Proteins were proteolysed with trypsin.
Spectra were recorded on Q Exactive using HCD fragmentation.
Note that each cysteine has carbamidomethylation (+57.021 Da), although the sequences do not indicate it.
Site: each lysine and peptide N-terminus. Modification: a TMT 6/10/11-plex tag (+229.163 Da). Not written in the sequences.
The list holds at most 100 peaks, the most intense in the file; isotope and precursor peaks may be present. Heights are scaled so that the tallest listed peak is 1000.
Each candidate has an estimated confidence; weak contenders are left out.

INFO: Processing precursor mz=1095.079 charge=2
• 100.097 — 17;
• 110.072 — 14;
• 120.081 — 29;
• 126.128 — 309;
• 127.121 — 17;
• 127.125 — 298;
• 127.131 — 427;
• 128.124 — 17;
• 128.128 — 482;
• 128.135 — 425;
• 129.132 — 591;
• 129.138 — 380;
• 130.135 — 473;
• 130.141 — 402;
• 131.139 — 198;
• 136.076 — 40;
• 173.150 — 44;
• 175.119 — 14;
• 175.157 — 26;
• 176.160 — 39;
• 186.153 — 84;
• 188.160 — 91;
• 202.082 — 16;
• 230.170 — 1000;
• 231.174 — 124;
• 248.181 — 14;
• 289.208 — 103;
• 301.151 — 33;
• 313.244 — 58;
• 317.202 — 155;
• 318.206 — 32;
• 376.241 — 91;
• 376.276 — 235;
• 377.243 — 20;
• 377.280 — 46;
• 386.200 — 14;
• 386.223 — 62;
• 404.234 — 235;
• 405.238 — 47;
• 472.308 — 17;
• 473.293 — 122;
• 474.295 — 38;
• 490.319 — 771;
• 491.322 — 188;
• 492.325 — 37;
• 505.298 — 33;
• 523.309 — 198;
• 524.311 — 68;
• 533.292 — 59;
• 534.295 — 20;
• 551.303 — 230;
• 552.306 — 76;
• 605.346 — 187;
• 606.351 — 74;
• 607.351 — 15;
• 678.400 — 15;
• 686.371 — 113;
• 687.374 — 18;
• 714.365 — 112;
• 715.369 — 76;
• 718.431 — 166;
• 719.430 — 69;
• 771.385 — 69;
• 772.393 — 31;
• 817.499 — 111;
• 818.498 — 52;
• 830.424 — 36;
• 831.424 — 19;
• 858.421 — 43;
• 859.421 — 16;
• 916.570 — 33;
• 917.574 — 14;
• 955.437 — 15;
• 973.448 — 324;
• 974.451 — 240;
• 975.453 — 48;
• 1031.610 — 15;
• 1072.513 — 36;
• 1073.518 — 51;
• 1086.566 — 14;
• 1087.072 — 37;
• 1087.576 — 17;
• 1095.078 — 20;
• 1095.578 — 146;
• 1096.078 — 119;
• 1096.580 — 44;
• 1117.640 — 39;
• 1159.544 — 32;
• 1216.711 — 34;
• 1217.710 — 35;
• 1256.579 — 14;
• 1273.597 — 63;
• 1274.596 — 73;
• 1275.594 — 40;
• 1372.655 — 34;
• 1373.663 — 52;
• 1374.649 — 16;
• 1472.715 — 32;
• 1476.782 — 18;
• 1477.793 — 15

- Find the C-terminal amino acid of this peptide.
  K (lysine).

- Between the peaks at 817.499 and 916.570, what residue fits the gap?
  The interval measures 99.071 and matches valine (V), residue mass 99.068.

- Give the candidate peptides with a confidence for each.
  SSFYGSDVSNVVLDNK
How sure: firm

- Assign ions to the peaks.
  intact tag at 230.17, y2 at 490.32, reporter ion at 129.13, reporter ion at 128.13, reporter ion at 130.14, reporter ion at 127.13, reporter ion at 128.14, reporter ion at 130.14, reporter ion at 129.14, b7 at 973.45, reporter ion at 126.13, reporter ion at 127.13, b7 isotope at 974.45, y1 at 376.28, b2 at 404.23, b3 at 551.30, a3 at 523.31, reporter ion at 131.14, y2 isotope at 491.32, y3 at 605.35, y4 at 718.43, b1 at 317.20, intact tag isotope at 231.17, y2-NH3 at 473.29, a4 at 686.37, b4 at 714.37, y5 at 817.50, a1 at 289.21, a2 at 376.24, b4 isotope at 715.37, b3 isotope at 552.31, y3 isotope at 606.35, b10 isotope at 1274.60, b5 at 771.39, y4 isotope at 719.43, a3 isotope at 524.31, b10 at 1273.60, b2-H2O at 386.22, b3-H2O at 533.29, y5 isotope at 818.50, b11 isotope at 1373.66, b7 2nd isotope at 975.45, b2 isotope at 405.24, y1 isotope at 377.28, b6 at 858.42, imm. Y at 136.08, b10 2nd isotope at 1275.59, y8 at 1117.64, y2-NH3 isotope at 474.30, y2 2nd isotope at 492.33, a6 at 830.42, b8 at 1072.51, y9 isotope at 1217.71, y9 at 1216.71, b11 at 1372.66, internal VSN at 301.15, y6 at 916.57, b1 isotope at 318.21, b9 at 1159.54, b5 isotope at 772.39, imm. F at 120.08, prec 2+ at 1095.08, b3-H2O isotope at 534.30, a2 isotope at 377.24, a6 isotope at 831.42, a4 isotope at 687.37, reporter ion at 128.12, reporter ion at 127.12, y2-H2O at 472.31, internal SN at 202.08, b6 isotope at 859.42, y3 2nd isotope at 607.35, b7-H2O at 955.44, y6 isotope at 917.57, prec-NH3 2+ at 1086.57

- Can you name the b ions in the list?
  b1, b2, b3, b4, b5, b6, b7, b8, b9, b10 and b11.

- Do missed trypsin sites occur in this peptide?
  It has none.

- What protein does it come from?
  Trafficking kinesin-binding protein 1 (Trak1, Q6PD31), residues 444 to 459 (shared; other genes: 1).

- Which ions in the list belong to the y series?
  y1, y2, y3, y4, y5, y6, y8 and y9.